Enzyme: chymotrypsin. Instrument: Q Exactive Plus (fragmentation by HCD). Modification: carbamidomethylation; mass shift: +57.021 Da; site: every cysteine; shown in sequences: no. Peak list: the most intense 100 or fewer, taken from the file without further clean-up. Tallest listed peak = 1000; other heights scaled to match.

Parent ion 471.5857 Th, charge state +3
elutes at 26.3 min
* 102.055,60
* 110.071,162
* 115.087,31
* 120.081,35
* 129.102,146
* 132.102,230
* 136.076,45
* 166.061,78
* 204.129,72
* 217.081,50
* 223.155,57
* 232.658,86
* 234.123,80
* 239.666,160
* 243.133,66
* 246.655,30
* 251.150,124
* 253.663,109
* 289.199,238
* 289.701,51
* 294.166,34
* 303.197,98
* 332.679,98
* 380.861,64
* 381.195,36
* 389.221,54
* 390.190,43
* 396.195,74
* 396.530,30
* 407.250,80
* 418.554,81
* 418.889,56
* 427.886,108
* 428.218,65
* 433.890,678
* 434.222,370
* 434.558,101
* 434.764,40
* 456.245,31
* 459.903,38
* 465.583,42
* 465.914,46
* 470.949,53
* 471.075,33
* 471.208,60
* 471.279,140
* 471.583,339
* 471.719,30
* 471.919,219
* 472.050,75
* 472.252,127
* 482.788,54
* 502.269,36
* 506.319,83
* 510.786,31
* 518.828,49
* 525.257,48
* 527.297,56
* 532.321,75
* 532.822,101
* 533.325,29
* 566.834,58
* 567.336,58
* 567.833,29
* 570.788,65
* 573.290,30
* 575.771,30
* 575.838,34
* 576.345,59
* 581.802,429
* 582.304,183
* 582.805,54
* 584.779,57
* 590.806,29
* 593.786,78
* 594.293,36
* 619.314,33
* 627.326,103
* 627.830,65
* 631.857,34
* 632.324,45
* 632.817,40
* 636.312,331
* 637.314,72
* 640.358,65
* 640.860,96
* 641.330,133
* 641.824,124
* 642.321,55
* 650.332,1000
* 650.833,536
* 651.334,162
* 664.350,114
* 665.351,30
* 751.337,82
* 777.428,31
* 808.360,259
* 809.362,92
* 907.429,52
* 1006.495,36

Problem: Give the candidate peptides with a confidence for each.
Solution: LHRVVGDSRCTL
Estimated confidence: almost certain, 99%

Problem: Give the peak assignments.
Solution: y(11)++ (650.332) | y(11)+++ (433.890) | y(11)++ isotope (650.833) | y(10)++ (581.802) | y(11)+++ isotope (434.222) | precursor+++ (471.583) | y(5) (636.312) | y(7) (808.360) | y(1) (132.102) | precursor+++ isotope (471.919) | y(10)++ isotope (582.304) | Imm-H (110.071) | y(11)++ 2nd isotope (651.334) | b(11)++ (641.330) | precursor+++ 2nd isotope (472.252) | y(11)-NH3++ (641.824) | b(2) (251.150) | b(4)++ (253.663) | y(11)+++ 2nd isotope (434.558) | b(5)++ (303.197) | y(7) isotope (809.362) | b(4) (506.319) | y(6) (751.337) | b(3) (407.250) | y(5) isotope (637.314) | b(3)++ (204.129) | a(2) (223.155) | y(11)-NH3++ isotope (642.321) | b(7)++ (389.221) | y(10)++ 2nd isotope (582.805) | y(8) (907.429) | precursor-NH3+++ (465.914) | b(11)-H2O++ (632.324) | precursor-H2O+++ (465.583) | b(11)-NH3++ (632.817) | y(9) (1006.495) | b(9)-NH3++ (502.269) | internal HR (294.166) | b(9)++ (510.786) | b(7) (777.428) | y(10)-NH3++ (573.290) | b(10)++ (590.806)